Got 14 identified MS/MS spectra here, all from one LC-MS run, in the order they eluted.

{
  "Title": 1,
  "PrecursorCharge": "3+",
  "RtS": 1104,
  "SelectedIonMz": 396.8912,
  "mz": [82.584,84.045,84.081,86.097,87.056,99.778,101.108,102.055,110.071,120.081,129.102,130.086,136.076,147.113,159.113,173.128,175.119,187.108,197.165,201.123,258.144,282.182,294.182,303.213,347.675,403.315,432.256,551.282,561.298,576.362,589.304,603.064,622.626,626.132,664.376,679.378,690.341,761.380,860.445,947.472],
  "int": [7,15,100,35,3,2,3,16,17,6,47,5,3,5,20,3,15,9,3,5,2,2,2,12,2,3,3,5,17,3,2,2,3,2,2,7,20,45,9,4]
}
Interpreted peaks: 175.119 is y1 +R, 303.213 is y2 +K, 432.256 is y3 +E, 561.298 is y4 +E, 690.341 is y5 +E, 761.380 is y6 +A, 860.445 is y7 +V, 947.472 is y8 +S, 101.108 is a1, 258.144 is internal SVA, 84.045 is immonium E-H2O, 84.081 is immonium K-NH3, 86.097 is immonium L/I, 102.055 is immonium E
Matches:
1. KLSVAEEEKR, probability 99%
Formula: C50H89N15O18 | Calculated mass: 1187.6510 Da

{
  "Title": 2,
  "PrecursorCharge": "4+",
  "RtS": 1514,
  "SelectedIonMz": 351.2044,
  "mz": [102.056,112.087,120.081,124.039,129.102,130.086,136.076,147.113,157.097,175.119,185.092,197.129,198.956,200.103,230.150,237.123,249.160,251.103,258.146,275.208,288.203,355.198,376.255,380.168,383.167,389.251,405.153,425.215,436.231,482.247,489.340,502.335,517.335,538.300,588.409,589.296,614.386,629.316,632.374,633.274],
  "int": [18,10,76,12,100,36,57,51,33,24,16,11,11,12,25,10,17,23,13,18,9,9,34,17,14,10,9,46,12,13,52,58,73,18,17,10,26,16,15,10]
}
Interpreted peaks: 147.113 is y1 +K, 275.208 is y2 +K, 376.255 is y3 +T, 489.340 is y4 +I, 588.409 is y5 +V, 129.102 is y1-H2O, 130.086 is y1-NH3, 482.247 is internal NRPN, 112.087 is immonium R-NH3, 120.081 is immonium F
Matches:
1. NANRPNFVITKK, probability 90%
Formula: C62H104N20O17 | Calculated mass: 1400.7888 Da

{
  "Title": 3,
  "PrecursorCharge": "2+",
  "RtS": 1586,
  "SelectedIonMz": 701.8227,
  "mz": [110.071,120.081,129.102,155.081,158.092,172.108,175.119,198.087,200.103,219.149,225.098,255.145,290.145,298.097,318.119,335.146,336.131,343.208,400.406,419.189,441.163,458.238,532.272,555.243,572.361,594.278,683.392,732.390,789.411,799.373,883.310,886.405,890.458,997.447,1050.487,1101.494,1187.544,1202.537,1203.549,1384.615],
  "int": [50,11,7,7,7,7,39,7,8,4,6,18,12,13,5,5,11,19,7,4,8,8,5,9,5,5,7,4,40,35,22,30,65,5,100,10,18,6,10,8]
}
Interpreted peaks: 175.119 is y1 +R, 290.145 is y2 +D, 419.189 is y3 +E, 532.272 is y4 +L, 732.390 is y6 +SL, 789.411 is y7 +G, 890.458 is y8 +T, 1050.487 is y9 +C(cam), 1187.544 is y10 +H, 594.278 is y10^2+, 336.131 is b6^2+, 158.092 is y1-NH3, 198.087 is b2-H2O, 335.146 is b3-H2O, 225.098 is internal SH, 298.097 is internal HC(cam), 110.071 is immonium H
Matches:
1. QSHC(cam)TGSLLEDR, probability 99%
Formula: C55H91N19O22S | Calculated mass: 1401.6307 Da

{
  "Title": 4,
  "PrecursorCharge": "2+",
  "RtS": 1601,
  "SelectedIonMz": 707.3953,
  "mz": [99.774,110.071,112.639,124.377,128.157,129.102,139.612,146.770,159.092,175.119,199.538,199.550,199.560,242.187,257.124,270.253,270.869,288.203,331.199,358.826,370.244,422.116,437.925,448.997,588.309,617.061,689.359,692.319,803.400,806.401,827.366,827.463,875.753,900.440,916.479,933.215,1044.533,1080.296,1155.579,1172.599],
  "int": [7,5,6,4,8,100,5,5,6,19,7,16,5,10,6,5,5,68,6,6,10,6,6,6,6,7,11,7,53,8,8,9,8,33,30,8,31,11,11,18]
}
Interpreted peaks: 175.119 is y1 +R, 288.203 is y2 +L, 588.309 is y5 +AND, 689.359 is y6 +T, 803.400 is y7 +N, 916.479 is y8 +I, 1044.533 is y9 +Q, 1172.599 is y10 +Q, 242.187 is b2 +LK, 370.244 is b3 +Q, 1155.579 is y10-NH3, 257.124 is internal QQ
Matches:
1. LKQQINTANDLR, probability 99%
Formula: C59H104N20O20 | Calculated mass: 1412.7736 Da

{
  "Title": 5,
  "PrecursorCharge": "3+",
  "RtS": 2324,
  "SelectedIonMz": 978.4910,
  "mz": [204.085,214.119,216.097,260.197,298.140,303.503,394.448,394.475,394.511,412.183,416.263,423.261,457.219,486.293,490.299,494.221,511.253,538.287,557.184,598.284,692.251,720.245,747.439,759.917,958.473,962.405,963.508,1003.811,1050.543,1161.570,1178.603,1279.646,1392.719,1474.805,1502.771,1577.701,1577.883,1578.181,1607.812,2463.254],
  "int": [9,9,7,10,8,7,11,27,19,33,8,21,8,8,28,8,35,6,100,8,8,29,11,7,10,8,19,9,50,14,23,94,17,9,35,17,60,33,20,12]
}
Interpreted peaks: 490.299 is y5, 747.439 is y8 +ASV, 963.508 is y10 +SE, 1050.543 is y11 +S, 1178.603 is y12 +Q, 1279.646 is y13 +T, 1392.719 is y14 +I, 1607.812 is y16 +SQ, 214.119 is b2 +NV, 511.253 is b5 +PAE, 1161.570 is y12-NH3, 1502.771 is y15-H2O, 494.221 is b5-NH3, 216.097 is internal SQ, 298.140 is internal PAE, 412.183 is internal PAEN, 598.284 is internal PAENVS
Matches:
1. NVPAENVSSQSNVSQITQSSEASVSAGKK, probability 90%
Formula: C119H201N37O49 | Calculated mass: 2932.4374 Da

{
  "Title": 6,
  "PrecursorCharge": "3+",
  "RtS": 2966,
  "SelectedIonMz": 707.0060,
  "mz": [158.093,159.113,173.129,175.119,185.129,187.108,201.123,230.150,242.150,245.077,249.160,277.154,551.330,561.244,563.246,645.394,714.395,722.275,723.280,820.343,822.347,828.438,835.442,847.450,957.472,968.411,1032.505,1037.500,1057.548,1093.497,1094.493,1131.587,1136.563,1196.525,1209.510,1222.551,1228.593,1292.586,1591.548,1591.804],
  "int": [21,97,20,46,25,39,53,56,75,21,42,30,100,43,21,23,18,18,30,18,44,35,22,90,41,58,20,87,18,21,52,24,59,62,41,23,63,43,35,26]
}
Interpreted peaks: 551.330 is y5, 714.395 is y6 +Y, 828.438 is y7 +N, 957.472 is y8 +E, 1228.593 is y11 +GDV, 187.108 is b2 +SV, 159.113 is a2
Matches:
1. SVLNSENFGDVENYPGHIK, probability 90%
Formula: C93H139N25O32 | Calculated mass: 2118.0018 Da

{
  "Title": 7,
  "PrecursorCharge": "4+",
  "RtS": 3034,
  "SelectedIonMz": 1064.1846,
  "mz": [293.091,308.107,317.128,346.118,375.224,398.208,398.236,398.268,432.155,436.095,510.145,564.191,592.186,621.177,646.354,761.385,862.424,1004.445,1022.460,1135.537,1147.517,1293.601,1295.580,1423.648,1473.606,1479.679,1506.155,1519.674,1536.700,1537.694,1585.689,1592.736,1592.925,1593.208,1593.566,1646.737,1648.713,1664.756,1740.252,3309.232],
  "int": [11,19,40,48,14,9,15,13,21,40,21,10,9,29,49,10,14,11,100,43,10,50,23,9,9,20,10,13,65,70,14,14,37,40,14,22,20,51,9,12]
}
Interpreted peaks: 375.224 is y3 +VEK, 646.354 is y5 +RD, 761.385 is y6 +D, 862.424 is y7 +T, 1022.460 is y8 +C(cam), 1135.537 is y9 +L, 1293.601 is y11 +SA, 1479.679 is y13 +GE, 1536.700 is y14 +G, 1664.756 is y15 +Q, 1147.517 is y20^2+, 1585.689 is y28^2+, 317.128 is b3 +GVC(cam), 432.155 is b4 +D, 592.186 is b5 +C(cam), 1004.445 is y8-H2O, 1519.674 is y14-NH3, 1646.737 is y15-H2O, 564.191 is a5, 308.107 is internal C(cam)F, 346.118 is internal C(cam)GQ, 436.095 is internal C(cam)DC(cam), 1537.694 is y14 M+1
Matches:
1. GVC(cam)DC(cam)GQC(cam)FC(cam)NSGYTGHLC(cam)NEIQGGESALC(cam)TDRDVEK, probability 90%
Formula: C168H261N53O65S6 | Calculated mass: 4252.7071 Da

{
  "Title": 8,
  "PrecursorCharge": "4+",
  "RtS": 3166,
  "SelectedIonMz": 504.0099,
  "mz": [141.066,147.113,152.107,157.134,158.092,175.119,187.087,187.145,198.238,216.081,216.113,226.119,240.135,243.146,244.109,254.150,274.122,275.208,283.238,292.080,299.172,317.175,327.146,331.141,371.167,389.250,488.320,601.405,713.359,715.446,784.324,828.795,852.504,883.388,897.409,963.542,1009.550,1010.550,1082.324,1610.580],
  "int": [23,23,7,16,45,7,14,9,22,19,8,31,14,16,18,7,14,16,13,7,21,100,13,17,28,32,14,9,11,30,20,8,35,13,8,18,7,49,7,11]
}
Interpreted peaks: 147.113 is y1 +K, 275.208 is y2 +K, 389.250 is y3 +N, 488.320 is y4 +V, 601.405 is y5 +L, 715.446 is y6 +N, 852.504 is y7 +H, 299.172 is b3 +NAL, 963.542 is y8-NH3, 158.092 is a2, 331.141 is internal SGW
Matches:
1. NALSGWLC(cam)MQHNLVNKK, probability 99%
Formula: C87H141N27O24S2 | Calculated mass: 2012.0084 Da

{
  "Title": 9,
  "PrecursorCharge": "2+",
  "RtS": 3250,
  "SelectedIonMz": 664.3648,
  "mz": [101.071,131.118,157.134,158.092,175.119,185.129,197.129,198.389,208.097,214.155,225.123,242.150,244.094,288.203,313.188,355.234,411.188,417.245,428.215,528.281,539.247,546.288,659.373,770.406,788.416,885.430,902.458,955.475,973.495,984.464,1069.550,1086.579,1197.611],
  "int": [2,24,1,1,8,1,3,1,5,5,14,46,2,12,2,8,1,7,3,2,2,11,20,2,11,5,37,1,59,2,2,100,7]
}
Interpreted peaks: 175.119 is y1 +R, 288.203 is y2 +I, 417.245 is y3 +E, 546.288 is y4 +E, 659.373 is y5 +I, 788.416 is y6 +E, 902.458 is y7 +N, 973.495 is y8 +A, 1086.579 is y9 +L, 242.150 is b2 +LQ, 355.234 is b3 +L, 158.092 is y1-NH3, 528.281 is y4-H2O, 770.406 is y6-H2O, 885.430 is y7-NH3, 1069.550 is y9-NH3, 1197.611 is y10-NH3, 225.123 is b2-NH3, 214.155 is a2, 157.134 is internal LA-CO, 185.129 is internal LA, 244.094 is internal NE, 313.188 is internal QLA, 428.215 is internal LANE, 101.071 is immonium Q
Matches:
1. LQLANEIEEIR, probability 99%
Formula: C57H98N16O20 | Calculated mass: 1326.7143 Da

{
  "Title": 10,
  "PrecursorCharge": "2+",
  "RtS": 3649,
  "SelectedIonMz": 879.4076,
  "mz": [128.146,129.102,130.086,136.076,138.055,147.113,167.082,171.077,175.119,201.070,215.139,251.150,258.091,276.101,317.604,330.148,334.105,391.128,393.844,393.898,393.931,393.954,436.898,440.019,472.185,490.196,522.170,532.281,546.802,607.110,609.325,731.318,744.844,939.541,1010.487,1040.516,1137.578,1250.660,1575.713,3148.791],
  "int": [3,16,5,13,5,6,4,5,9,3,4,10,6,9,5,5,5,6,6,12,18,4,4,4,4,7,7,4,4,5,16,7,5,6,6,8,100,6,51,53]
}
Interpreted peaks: 147.113 is y1 +K, 609.325 is y5, 1040.516 is y10, 1137.578 is y11 +P, 276.101 is b3 +MGS, 522.170 is b5 +MD, 129.102 is y1-H2O, 130.086 is y1-NH3, 258.091 is b3-H2O, 334.105 is internal SMD, 391.128 is internal GSMD
Matches:
1. MGSMDVPSTGSVSDFLK, probability 90%
Formula: C74H120N18O27S2 | Calculated mass: 1756.8012 Da

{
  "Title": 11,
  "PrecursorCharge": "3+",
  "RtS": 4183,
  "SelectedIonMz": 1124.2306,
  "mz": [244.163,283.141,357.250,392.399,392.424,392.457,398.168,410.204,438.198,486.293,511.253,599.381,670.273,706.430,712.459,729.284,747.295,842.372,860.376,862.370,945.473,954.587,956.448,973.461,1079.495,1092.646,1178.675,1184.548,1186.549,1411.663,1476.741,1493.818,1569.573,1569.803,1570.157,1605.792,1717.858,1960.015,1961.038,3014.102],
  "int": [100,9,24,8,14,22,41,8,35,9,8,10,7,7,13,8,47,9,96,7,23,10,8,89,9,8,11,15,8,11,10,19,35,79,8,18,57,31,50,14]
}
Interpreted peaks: 244.163 is y2 +PK, 357.250 is y3 +L, 486.293 is y4 +E, 599.381 is y5 +L, 712.459 is y6 +I, 954.587 is y8 +LE, 1178.675 is y10 +SH, 1493.818 is y13 +SDI, 1961.038 is y18, 511.253 is b5, 860.376 is b8 +SFD, 973.461 is b9 +I, 1184.548 is b11 +PN, 842.372 is b8-H2O, 956.448 is b9-NH3, 945.473 is a9, 283.141 is internal PQG, 398.168 is internal PQGD, 438.198 is internal PNPE
Matches:
1. LPQGDSFDIPNPEPGQGQSDISHLEILELPK, probability 90%
Formula: C149H232N38O51 | Calculated mass: 3369.6729 Da

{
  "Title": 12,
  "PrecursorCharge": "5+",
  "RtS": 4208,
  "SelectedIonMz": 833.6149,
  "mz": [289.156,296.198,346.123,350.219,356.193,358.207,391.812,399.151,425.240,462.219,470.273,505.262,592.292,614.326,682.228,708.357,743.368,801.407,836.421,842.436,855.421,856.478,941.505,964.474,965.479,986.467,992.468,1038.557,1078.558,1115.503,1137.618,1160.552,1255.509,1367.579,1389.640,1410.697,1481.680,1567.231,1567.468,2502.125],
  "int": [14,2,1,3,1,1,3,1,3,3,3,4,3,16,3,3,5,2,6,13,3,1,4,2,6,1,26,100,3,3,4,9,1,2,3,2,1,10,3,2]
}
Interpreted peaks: 614.326 is y5, 743.368 is y6 +E, 842.436 is y7 +V, 941.505 is y8 +V, 1038.557 is y9 +P, 1137.618 is y10 +V, 592.292 is b5, 992.468 is b8 +ERD, 1160.552 is b10 +PA, 1410.697 is b12 +HL, 964.474 is a8, 296.198 is internal VPV, 350.219 is internal LHV, 425.240 is internal PVVE
Matches:
1. YLTDVERDPAHLLYNTHYMLTDDLHVPVVEPIDNR, probability 90%
Formula: C186H283N49O58S | Calculated mass: 4163.0422 Da

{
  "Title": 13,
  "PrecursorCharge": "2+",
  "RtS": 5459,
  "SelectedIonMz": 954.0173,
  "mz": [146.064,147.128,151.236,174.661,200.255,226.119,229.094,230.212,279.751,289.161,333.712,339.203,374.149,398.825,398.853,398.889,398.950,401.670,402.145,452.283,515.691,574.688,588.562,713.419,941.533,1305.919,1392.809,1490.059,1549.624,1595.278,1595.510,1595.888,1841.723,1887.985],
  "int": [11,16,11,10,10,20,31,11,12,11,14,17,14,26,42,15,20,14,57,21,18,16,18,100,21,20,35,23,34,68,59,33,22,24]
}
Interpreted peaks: 713.419 is y6, 941.533 is y8 +ID, 1392.809 is y12, 402.145 is b3 +(ac)-MNN, 146.064 is a1, 374.149 is a3, 339.203 is internal LPQ, 452.283 is internal LPQI
Matches:
1. (ac)-MNNLPQILIDPIINEK, probability 90%
Formula: C85H143N21O26S | Calculated mass: 1906.0234 Da

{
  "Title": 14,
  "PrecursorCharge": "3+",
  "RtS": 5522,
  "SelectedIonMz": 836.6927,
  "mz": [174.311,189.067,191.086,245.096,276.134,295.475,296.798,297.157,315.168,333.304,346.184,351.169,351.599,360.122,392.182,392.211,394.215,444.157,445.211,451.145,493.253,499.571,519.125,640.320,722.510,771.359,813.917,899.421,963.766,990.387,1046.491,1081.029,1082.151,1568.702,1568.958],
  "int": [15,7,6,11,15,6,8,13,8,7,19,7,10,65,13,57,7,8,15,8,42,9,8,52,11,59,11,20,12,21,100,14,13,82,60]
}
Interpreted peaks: 346.184 is y4, 493.253 is y5 +F, 640.320 is y6 +F, 771.359 is y7 +M, 899.421 is y8 +Q, 1046.491 is y9 +F, 990.387 is b11, 360.122 is internal DPM(ox)
Matches:
1. EGGVESGGMADPM(ox)DIFQMFFGGGR, probability 85%
2. something unlisted, probability 15%
Formula: C107H158N28O36S3 | Calculated mass: 2507.0556 Da

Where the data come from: Organism of origin: Schistosoma mansoni. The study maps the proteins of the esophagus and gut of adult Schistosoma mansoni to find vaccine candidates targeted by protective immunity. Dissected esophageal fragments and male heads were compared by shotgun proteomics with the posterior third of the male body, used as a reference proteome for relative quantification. Sample conditions: material: esophageal fragment; time: adult, 45 days after mouse infection. Peptides were produced with trypsin as the protease.